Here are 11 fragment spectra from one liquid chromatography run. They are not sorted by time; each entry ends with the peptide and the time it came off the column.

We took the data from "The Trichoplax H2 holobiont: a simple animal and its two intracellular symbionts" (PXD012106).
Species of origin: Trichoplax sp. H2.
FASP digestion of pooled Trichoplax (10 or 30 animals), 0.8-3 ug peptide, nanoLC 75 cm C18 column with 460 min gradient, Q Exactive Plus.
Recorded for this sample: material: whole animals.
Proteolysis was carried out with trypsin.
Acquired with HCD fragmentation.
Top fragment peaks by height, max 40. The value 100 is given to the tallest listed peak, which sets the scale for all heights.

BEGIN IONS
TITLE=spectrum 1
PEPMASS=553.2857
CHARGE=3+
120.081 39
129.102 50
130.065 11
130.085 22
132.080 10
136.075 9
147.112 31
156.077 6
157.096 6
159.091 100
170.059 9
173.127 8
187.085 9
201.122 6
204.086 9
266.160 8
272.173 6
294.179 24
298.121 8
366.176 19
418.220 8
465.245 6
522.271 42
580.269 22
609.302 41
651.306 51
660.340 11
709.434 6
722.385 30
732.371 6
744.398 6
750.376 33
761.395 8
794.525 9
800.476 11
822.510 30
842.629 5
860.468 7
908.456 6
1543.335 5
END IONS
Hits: {"DIHVDAVWLSPMFK": "secure, 99%"}
Annotation:
- 120.081: imm. F
- 129.102: y1-H2O
- 130.085: y1-NH3
- 147.112: y1
- 159.091: imm. W
- 201.122: a2
- 294.179: y2
- 366.176: b3
- 465.245: b4
- 522.271: y4
- 580.269: b5
- 609.302: y5
- 651.306: b6
- 722.385: y6
- 732.371: b7-H2O
- 750.376: b7
- 908.456: y7
Retention time: 386.7 min

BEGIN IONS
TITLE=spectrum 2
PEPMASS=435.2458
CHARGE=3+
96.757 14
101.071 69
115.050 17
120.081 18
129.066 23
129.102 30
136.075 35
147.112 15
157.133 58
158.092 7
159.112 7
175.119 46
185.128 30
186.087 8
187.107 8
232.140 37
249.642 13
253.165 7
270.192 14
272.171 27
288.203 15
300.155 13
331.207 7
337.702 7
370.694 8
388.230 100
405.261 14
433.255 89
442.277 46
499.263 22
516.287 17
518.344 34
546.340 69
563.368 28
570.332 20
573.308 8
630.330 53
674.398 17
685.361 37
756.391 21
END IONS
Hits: {"RIYLQGGQGVGR": "secure, 99%"}
Annotation:
- 101.071: imm. Q
- 115.050: internal GG
- 136.075: imm. Y
- 158.092: y1-NH3
- 175.119: y1
- 186.087: internal QG
- 232.140: y2
- 253.165: b2-NH3
- 270.192: b2
- 331.207: y3
- 337.702: b5++
- 388.230: y4
- 405.261: a3
- 433.255: b3
- 499.263: y5-NH3
- 516.287: y5
- 518.344: a4
- 546.340: b4
- 573.308: y6
- 630.330: y7
- 674.398: b5
Retention time: 73.2 min

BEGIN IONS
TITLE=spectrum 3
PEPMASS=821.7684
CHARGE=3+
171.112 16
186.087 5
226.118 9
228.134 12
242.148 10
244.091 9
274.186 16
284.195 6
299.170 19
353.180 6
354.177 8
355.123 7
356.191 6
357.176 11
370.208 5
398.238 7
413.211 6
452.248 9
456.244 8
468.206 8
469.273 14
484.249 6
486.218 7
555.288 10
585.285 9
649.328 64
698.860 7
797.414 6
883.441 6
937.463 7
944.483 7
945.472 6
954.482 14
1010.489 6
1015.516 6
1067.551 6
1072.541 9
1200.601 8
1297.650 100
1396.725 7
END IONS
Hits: {"AVLNAIEDGALVPGAGAFEIAAHEK": "secure, 99%"}
Annotation:
- 171.112: b2
- 186.087: internal NA
- 226.118: internal PGA
- 228.134: internal LN
- 242.148: internal GAL
- 244.091: internal DGA
- 284.195: b3
- 299.170: internal LNA
- 354.177: internal PGAGA
- 357.176: internal DGAL
- 398.238: b4
- 413.211: y3
- 452.248: b5-NH3
- 469.273: b5
- 484.249: y4
- 555.288: y5
- 649.328: y13++
- 698.860: y14++
- 797.414: y7
- 883.441: b9
- 937.463: b10-NH3
- 944.483: y8
- 954.482: b10
- 1015.516: y9
- 1072.541: y10
- 1200.601: y12
- 1297.650: y13
- 1396.725: y14
Retention time: 387.6 min

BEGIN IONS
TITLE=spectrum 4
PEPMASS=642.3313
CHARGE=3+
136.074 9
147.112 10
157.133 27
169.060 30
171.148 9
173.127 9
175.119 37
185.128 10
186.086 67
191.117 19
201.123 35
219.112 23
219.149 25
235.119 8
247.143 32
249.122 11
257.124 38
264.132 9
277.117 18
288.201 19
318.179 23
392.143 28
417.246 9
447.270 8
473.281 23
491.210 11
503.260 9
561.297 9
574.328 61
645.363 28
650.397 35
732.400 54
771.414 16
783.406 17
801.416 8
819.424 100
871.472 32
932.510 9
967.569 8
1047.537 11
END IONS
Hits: {"GQAFVVFEDISSATNALR": "secure, 99%"}
Annotation:
- 157.133: internal AL-CO
- 169.060: b2-NH3
- 173.127: internal IS-CO
- 175.119: y1
- 185.128: internal AL
- 186.086: b2
- 191.117: internal AF-CO
- 201.123: internal IS
- 219.112: internal AF
- 219.149: internal FV-CO
- 247.143: internal FV
- 249.122: internal FE-CO
- 257.124: b3
- 277.117: internal FE
- 288.201: y2
- 318.179: internal AFV
- 392.143: internal FED
- 417.246: internal AFVV
- 473.281: y4
- 491.210: internal VFED
- 503.260: b5
- 574.328: y5
- 645.363: y6
- 732.400: y7
- 801.416: y8-H2O
- 819.424: y8
- 932.510: y9
- 1047.537: y10
Retention time: 393.2 min

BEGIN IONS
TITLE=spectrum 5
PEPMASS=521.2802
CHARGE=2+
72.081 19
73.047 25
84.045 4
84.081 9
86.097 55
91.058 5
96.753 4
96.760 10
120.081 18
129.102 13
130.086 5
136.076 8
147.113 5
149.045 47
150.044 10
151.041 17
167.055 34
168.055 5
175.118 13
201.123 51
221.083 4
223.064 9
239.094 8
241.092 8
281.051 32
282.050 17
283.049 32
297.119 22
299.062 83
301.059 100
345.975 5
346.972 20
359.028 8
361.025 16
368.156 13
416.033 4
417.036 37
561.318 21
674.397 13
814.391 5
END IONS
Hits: {"[Gln->pyro-Glu]-QNAALC[Carbamidomethyl]LLR": "secure, 99%"}
Annotation:
- 84.045: a1
- 86.097: imm. L/I
- 175.118: y1
- 297.119: b3
- 368.156: b4
- 561.318: y4
- 674.397: y5
Retention time: 257.0 min

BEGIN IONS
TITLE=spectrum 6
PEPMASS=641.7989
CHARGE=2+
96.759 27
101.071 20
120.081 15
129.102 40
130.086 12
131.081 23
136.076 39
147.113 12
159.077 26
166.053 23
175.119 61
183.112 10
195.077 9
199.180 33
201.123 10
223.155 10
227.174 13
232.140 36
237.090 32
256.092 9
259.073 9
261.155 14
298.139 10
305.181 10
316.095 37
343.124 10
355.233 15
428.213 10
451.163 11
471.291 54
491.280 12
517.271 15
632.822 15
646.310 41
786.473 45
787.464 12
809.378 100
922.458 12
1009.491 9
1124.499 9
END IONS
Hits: {"ASDSLYENLDR": "secure, 99%"}
Annotation:
- 131.081: a2
- 136.076: imm. Y
- 159.077: b2
- 175.119: y1
- 256.092: b3-H2O
- 343.124: b4-H2O
- 517.271: y4
- 646.310: y5
- 809.378: y6
- 922.458: y7
- 1009.491: y8
Retention time: 127.9 min

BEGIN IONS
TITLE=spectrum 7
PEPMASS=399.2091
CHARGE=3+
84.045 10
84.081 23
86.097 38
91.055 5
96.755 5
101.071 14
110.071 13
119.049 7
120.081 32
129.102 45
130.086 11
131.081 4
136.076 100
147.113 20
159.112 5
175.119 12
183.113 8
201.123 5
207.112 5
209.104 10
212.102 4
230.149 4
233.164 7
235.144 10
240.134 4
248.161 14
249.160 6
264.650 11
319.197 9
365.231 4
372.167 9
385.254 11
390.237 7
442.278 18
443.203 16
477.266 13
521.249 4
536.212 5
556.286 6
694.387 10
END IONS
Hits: {"YAHAIYSAATK": "secure, 99%"}
Annotation:
- 84.081: imm. K-NH3
- 86.097: imm. L/I
- 110.071: imm. H
- 129.102: y1-H2O
- 130.086: y1-NH3
- 136.076: imm. Y
- 147.113: y1
- 207.112: a2
- 209.104: internal AH
- 230.149: y2-H2O
- 248.161: y2
- 319.197: y3
- 372.167: b3
- 390.237: y4
- 443.203: b4
- 477.266: y5
- 556.286: b5
Retention time: 55.4 min

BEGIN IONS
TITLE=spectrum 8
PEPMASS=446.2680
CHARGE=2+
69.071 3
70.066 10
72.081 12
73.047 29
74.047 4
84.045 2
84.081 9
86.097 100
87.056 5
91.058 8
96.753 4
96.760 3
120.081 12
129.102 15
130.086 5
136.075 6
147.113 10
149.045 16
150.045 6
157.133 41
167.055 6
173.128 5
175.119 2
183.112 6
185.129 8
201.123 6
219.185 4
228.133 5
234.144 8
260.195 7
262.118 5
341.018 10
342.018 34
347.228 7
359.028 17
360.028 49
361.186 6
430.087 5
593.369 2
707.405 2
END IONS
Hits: {"ALNFVISK": "secure, 98%"}
Annotation:
- 72.081: imm. V
- 84.081: imm. K-NH3
- 86.097: imm. L/I
- 87.056: imm. N
- 120.081: imm. F
- 129.102: y1-H2O
- 130.086: y1-NH3
- 147.113: y1
- 157.133: a2
- 173.128: internal IS-CO
- 183.112: internal IS-H2O
- 185.129: b2
- 201.123: internal IS
- 228.133: internal LN
- 234.144: y2
- 262.118: internal NF
- 347.228: y3
- 361.186: internal NFV
- 593.369: y5
- 707.405: y6
Retention time: 161.2 min

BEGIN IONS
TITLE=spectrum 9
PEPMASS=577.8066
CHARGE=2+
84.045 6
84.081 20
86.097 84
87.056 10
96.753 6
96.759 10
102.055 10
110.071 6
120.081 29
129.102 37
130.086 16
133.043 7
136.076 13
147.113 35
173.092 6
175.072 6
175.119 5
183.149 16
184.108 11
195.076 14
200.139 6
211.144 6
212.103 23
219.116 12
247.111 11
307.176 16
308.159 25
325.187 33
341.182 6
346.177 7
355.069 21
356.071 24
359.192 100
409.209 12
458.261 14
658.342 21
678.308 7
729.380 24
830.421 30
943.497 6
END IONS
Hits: {"NPLTAAEVPDK": "secure, 99%"}
Annotation:
- 84.045: imm. E-H2O
- 84.081: imm. K-NH3
- 86.097: imm. L/I
- 87.056: a1
- 102.055: imm. E
- 129.102: y1-H2O
- 130.086: y1-NH3
- 147.113: y1
- 173.092: internal TA
- 183.149: internal PL-CO
- 184.108: a2
- 195.076: b2-NH3
- 211.144: internal PL
- 212.103: b2
- 307.176: b3-H2O
- 308.159: b3-NH3
- 325.187: b3
- 341.182: y3-H2O
- 359.192: y3
- 409.209: b4-NH3
- 458.261: y4
- 658.342: y6
- 729.380: y7
- 830.421: y8
Retention time: 115.5 min

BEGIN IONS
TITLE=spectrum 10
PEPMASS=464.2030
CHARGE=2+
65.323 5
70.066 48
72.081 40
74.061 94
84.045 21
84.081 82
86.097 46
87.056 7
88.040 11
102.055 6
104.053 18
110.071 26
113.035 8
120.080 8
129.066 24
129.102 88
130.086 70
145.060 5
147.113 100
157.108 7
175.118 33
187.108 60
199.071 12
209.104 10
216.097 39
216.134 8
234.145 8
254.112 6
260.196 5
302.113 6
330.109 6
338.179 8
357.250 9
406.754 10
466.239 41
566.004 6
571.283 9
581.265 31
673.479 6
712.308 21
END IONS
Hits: {"TNMDQYR": "secure, 99%"}
Annotation:
- 74.061: a1
- 84.045: imm. Q-NH3
- 87.056: imm. N
- 88.040: imm. D
- 104.053: imm. M
- 157.108: y1-H2O
- 175.118: y1
- 199.071: b2-NH3
- 216.097: b2
- 330.109: b3-NH3
- 338.179: y2
- 466.239: y3
- 581.265: y4
- 712.308: y5
Retention time: 48.1 min

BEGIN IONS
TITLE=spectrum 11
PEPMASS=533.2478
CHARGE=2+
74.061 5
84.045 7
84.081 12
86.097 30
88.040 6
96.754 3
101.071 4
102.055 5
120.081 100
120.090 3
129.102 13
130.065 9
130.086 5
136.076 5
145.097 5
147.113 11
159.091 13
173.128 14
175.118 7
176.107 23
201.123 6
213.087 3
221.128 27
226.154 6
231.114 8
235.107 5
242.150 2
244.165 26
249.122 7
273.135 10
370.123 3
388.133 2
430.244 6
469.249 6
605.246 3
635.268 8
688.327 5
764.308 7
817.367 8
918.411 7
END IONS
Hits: {"FTEEEWPK": "secure, 99%"}
Annotation:
- 74.061: imm. T
- 84.045: imm. E-H2O
- 84.081: imm. K-NH3
- 102.055: imm. E
- 120.081: imm. F
- 129.102: y1-H2O
- 130.086: y1-NH3
- 147.113: y1
- 159.091: imm. W
- 221.128: a2
- 226.154: y2-H2O
- 231.114: b2-H2O
- 244.165: y2
- 249.122: b2
- 370.123: internal EEE-H2O
- 388.133: internal EEE
- 430.244: y3
- 688.327: y5
- 817.367: y6
- 918.411: y7
Retention time: 121.1 min